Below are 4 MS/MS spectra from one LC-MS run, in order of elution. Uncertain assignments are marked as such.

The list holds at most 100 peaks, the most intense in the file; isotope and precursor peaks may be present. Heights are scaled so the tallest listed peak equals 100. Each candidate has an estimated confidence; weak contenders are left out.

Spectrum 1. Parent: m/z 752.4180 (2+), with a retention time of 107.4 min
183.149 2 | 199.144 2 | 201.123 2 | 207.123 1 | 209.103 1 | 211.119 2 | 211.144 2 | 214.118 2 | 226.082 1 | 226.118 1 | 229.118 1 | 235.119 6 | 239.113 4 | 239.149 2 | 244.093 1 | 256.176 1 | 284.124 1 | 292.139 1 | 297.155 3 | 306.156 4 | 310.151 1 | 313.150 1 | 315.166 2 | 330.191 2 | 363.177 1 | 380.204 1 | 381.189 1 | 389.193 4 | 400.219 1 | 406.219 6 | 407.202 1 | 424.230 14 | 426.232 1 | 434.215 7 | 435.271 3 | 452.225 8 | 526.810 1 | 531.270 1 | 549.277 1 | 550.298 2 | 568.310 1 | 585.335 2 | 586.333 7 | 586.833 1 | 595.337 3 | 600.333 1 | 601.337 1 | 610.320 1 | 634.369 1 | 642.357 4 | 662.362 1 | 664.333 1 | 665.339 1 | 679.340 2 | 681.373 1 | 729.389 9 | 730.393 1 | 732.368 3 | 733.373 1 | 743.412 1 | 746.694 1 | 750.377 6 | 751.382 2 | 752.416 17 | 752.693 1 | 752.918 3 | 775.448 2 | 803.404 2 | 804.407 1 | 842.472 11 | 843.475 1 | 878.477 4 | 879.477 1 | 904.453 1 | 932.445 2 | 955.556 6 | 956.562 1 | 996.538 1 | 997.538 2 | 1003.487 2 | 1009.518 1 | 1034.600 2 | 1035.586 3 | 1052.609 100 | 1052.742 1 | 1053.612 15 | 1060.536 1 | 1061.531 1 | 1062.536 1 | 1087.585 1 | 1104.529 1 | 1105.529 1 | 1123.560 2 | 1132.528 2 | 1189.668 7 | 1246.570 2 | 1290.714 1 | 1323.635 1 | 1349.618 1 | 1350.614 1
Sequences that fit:
1) AAATGNKKIMLTER (low, 60%)
2) something unlisted (low, 40%)
Observed mass: 1502.821 Da
What each peak is: 214.118: b_3 | 297.155: b_4-H2O | 315.166: b_4 | 586.333: y_10-H2O^2+ | 586.833: y_10-H2O^2+ isotope | 595.337: y_10^2+ | 681.373: y_12^2+ | 743.412: prec-H2O^2+ | 752.416: prec^2+ | 752.918: prec^2+ isotope | 1189.668: y_10 | 1290.714: y_11
Another precursor seems to contribute: VRPSYEAEAENMKAEDFIR, 3+, precursor 752.36. Ions: 256.176: b_2 | 435.271: y_3 | 550.298: y_4 | 679.340: y_5 | 732.368: b_6 | 750.377: y_6 | 803.404: b_7 | 932.445: b_8 | 1003.487: b_9 | 1123.560: y_9 | 1132.528: b_10 | 1246.570: b_11 | 1323.635: y_11

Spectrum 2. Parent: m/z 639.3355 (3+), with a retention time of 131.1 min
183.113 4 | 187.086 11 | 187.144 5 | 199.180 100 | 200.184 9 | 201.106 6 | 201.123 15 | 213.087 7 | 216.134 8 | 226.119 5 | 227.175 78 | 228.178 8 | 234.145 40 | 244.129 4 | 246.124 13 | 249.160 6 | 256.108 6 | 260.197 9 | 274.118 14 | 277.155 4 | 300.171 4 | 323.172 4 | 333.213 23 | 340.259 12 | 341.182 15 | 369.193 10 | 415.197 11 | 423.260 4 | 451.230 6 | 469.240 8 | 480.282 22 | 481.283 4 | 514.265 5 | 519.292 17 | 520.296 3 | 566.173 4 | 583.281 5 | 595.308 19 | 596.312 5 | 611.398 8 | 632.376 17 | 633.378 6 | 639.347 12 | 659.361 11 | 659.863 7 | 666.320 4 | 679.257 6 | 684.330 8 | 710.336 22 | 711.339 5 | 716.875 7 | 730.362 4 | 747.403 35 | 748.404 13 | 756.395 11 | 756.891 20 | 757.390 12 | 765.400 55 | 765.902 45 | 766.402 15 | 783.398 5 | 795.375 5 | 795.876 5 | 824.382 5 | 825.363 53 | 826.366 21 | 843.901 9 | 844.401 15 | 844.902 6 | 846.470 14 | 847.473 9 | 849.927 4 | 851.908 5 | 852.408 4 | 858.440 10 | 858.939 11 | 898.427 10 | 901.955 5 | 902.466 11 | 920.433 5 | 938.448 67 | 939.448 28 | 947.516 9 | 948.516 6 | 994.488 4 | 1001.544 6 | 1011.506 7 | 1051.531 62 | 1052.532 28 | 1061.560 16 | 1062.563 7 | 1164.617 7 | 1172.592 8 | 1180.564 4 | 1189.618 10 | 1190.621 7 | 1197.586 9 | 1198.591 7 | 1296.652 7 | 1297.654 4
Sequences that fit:
1) ISWPDKQNTVDLWVSK (high, 99%)
Modifications: none
Protein: DUF4412 domain-containing protein (CT0109, Q8KG59)
Residues: 153-168
Observed mass: 1914.985 Da
Order taken from the database: S15-K16
What each peak is: 183.113: b_2-H2O | 201.123: b_2 | 216.134: y_2-H2O | 234.145: y_2 | 333.213: y_3 | 341.182: PDK internal | 369.193: b_3-H2O | 415.197: DLW internal | 469.240: PDKQ internal | 514.265: VDLW internal | 519.292: y_4 | 520.296: y_4 isotope | 583.281: PDKQN internal | 595.308: y_10^2+ | 632.376: y_5 | 633.378: y_5 isotope | 659.361: y_11^2+ | 659.863: y_11^2+ isotope | 684.330: PDKQNT internal | 716.875: y_12^2+ | 747.403: y_6 | 748.404: y_6 isotope | 756.395: y_13-H2O^2+ | 756.891: y_13-NH3^2+ | 757.390: y_13-NH3^2+ isotope | 765.400: y_13^2+ | 765.902: y_13^2+ isotope | 766.402: y_13^2+ 2nd isotope | 846.470: y_7 | 847.473: y_7 isotope | 849.927: y_14-NH3^2+ | 858.440: y_14^2+ | 858.939: y_14^2+ isotope | 901.955: y_15^2+ | 947.516: y_8 | 948.516: y_8 isotope | 1061.560: y_9 | 1062.563: y_9 isotope | 1172.592: y_10-NH3 | 1189.618: y_10 | 1190.621: y_10 isotope

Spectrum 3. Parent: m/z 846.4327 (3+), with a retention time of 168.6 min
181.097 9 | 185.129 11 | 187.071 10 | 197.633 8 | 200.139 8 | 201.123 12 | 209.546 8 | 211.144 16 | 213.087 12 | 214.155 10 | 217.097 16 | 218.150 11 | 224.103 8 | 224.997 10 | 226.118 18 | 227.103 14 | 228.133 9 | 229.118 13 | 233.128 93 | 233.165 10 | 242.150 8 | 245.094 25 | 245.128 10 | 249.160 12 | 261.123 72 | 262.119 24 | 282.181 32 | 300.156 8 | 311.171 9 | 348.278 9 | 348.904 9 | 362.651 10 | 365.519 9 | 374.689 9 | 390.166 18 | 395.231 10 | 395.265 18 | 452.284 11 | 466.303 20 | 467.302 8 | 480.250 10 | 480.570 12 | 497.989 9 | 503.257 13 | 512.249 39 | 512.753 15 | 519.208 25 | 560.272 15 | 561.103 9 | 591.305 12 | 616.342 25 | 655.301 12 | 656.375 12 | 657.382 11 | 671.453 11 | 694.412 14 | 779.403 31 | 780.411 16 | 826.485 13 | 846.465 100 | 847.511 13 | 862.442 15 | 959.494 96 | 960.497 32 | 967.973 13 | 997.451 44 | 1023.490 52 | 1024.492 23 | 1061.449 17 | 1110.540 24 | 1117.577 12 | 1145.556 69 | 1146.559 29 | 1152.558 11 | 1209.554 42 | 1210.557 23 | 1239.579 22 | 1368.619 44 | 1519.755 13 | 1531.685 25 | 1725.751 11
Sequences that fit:
1) FNPALLAVEPYIGEPM[Oxidation]YIQAER (fairly high, 90%)
Modifications: oxidation on M16
Protein: Oxidoreductase, Gfo/Idh/MocA family (CT0991, Q8KDQ4)
Residues: 125-146
Observed mass: 2536.276 Da
Order taken from the database: F1-N2, P3-L6, A7-V8, E9-I12, G13-E14, P15-M16, Q19-R22
What each peak is: 245.094: b_2-NH3 | 262.119: b_2 | 282.181: PAL internal | 300.156: AVE internal | 390.166: EPY internal | 395.265: PALL internal | 466.303: PALLA internal | 467.302: PALLA internal isotope | 480.250: y_8-CH4SO^2+ | 503.257: y_4 | 512.249: y_8^2+ | 512.753: y_8^2+ isotope | 560.272: PYIGE internal | 616.342: y_5 | 656.375: b_6 | 657.382: b_6 isotope | 779.403: y_6 | 780.411: y_6 isotope | 826.485: b_8 | 862.442: y_7-CH4SO | 959.494: y_8-CH4SO | 960.497: y_8-CH4SO isotope | 1023.490: y_8 | 1024.492: y_8 isotope | 1145.556: y_10-CH4SO | 1146.559: y_10-CH4SO isotope | 1209.554: y_10 | 1210.557: y_10 isotope

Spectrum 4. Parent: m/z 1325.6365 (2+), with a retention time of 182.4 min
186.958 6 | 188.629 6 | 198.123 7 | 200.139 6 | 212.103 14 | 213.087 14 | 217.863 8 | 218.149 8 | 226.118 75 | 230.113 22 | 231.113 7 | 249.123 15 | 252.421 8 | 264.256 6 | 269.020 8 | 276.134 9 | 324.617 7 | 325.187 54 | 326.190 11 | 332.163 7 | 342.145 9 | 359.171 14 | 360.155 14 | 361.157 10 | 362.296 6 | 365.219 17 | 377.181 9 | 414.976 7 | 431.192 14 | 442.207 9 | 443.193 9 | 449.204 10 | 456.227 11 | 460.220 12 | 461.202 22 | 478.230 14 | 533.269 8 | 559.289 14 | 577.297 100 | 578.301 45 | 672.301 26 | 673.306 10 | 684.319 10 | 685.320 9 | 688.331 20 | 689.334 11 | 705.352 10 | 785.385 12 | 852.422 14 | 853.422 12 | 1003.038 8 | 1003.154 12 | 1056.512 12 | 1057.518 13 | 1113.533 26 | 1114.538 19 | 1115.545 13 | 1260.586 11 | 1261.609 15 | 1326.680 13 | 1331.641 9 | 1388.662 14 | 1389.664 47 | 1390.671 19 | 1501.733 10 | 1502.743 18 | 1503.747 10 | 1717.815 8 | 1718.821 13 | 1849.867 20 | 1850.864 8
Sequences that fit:
1) QTFTPQVMTDIGAFGGFFQPDFAK (high, 99%)
Modifications: none
Protein: Phosphoribosylformylglycinamidine cyclo-ligase (purM, Q8KG74)
Residues: 26-49
Observed mass: 2649.258 Da
Order taken from the database: P5-M8, T9-D10, G16-F17, P20-D21, A23-K24
What each peak is: 198.123: PQ-CO internal | 200.139: y_2-H2O | 212.103: b_2-H2O | 213.087: b_2-NH3 | 218.149: y_2 | 226.118: PQ internal | 230.113: b_2 | 231.113: TF-H2O internal | 249.123: TF internal | 276.134: FQ internal | 325.187: PQV internal | 326.190: PQV internal isotope | 332.163: VMT internal | 359.171: b_3-H2O | 360.155: b_3-NH3 | 365.219: y_3 | 377.181: b_3 | 431.192: PDFA internal | 456.227: PQVM internal | 460.220: b_4-H2O | 461.202: b_4-NH3 | 478.230: b_4 | 559.289: y_5-H2O | 577.297: y_5 | 578.301: y_5 isotope | 672.301: PQVMTD internal | 673.306: PQVMTD internal isotope | 688.331: y_6-NH3 | 689.334: y_6-NH3 isotope | 705.352: y_6 | 785.385: b_7-NH3 | 852.422: y_7 | 853.422: y_7 isotope | 1056.512: y_9 | 1057.518: y_9 isotope | 1113.533: y_10 | 1114.538: y_10 isotope | 1115.545: y_10 2nd isotope | 1260.586: y_11 | 1261.609: y_23^2+ | 1331.641: y_12 | 1388.662: y_13 | 1501.733: y_14 | 1502.743: y_14 isotope | 1503.747: y_14 2nd isotope | 1717.815: y_16 | 1718.821: y_16 isotope

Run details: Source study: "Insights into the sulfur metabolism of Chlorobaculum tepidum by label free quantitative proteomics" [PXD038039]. Organism: Chlorobaculum tepidum TLS. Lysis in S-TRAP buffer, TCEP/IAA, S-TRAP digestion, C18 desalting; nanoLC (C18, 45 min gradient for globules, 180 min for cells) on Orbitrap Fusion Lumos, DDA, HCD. Conditions of this sample: material: whole cell lysate; time: 20 hours post incubation. Proteins were digested with trypsin. Frag. method: HCD.